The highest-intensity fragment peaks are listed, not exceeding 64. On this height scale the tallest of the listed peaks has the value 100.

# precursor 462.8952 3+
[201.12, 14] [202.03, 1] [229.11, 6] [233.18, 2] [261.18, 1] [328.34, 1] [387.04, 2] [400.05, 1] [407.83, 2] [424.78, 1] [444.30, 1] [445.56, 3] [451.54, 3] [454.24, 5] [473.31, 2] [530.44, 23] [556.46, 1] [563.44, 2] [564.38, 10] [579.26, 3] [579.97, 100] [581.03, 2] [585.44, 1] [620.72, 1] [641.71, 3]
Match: DIVNMLMHHDR[+6.0201]
Reliability: strong
Cleavages seen: 2 of 10 | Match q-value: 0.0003 | Neutral mass: 1385.664 Da | Order not shown by the fragments: D1-I2, N4-R11
Peak identities: 530.44 -> y8^2+; 579.97 -> y9^2+; 387.04 -> y9^3+; 229.11 -> b2; 201.12 -> a2

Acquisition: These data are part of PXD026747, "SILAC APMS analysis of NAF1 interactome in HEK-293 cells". organism=Homo sapiens. SILAC (light/medium/heavy) GFP-Trap IP, SDS-PAGE, ten gel slices, in-gel trypsin digestion, nanoLC on LTQ Orbitrap Elite, CID in ion trap. Sample conditions: strain: Flp-In T-REx 293; material: cells; time: 3 h induction. Peptides were generated by digestion with trypsin. Acquisition instrument: LTQ Orbitrap Elite. The fragment scans are low resolution (about ±0.5 m/z).